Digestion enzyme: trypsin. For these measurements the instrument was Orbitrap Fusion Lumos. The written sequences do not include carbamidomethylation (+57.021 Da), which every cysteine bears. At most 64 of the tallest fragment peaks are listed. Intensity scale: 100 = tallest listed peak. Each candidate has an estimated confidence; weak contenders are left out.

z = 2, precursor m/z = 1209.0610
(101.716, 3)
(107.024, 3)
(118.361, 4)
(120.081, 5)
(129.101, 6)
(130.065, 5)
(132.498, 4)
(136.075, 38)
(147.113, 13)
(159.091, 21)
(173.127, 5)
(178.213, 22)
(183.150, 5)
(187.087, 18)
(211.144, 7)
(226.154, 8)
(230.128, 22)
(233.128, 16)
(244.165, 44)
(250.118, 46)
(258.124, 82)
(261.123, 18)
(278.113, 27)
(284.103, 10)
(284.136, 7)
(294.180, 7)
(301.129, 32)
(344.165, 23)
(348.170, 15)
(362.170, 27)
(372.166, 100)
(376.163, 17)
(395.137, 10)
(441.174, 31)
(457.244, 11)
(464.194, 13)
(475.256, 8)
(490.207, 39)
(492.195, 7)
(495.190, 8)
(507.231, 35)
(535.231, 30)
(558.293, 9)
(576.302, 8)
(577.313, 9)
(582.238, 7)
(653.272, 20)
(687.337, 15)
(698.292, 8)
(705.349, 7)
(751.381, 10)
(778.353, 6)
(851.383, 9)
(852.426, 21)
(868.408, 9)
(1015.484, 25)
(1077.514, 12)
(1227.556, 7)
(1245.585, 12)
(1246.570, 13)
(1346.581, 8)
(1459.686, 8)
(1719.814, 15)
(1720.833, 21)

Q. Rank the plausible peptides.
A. AWNYYPYTITEYTCSFLPK
ID confidence: 0.99

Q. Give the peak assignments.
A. 147.113 = y1+, 244.165 = y2+, 751.381 = y6+, 852.426 = y7+, 1015.484 = y8+, 1245.585 = y10+, 1459.686 = y12+, 1719.814 = y14+, 258.124 = b2+, 372.166 = b3+, 535.231 = b4+, 698.292 = b5+, 129.101 = y1-H2O+, 226.154 = y2-H2O+, 1227.556 = y10-H2O+, 230.128 = a2+, 507.231 = a4+, 183.150 = internal-LP-CO, 211.144 = internal-LP, 233.128 = internal-YP-CO, 250.118 = internal-NY-CO, 261.123 = internal-YP, 278.113 = internal-NY, 301.129 = internal-WN, 362.170 = internal-PYT, 395.137 = internal-CSF, 441.174 = internal-NYY, 464.194 = internal-WNY, 475.256 = internal-PYTI, 576.302 = internal-PYTIT, 120.081 = F immonium, 136.075 = Y immonium, 159.091 = W immonium

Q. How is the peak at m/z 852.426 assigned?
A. mz=852.426; ion=y7+; description=the last 7 residues (TCSFLPK), charge 1+

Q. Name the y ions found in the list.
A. y1, y2, y6, y7, y8, y10, y12 and y14.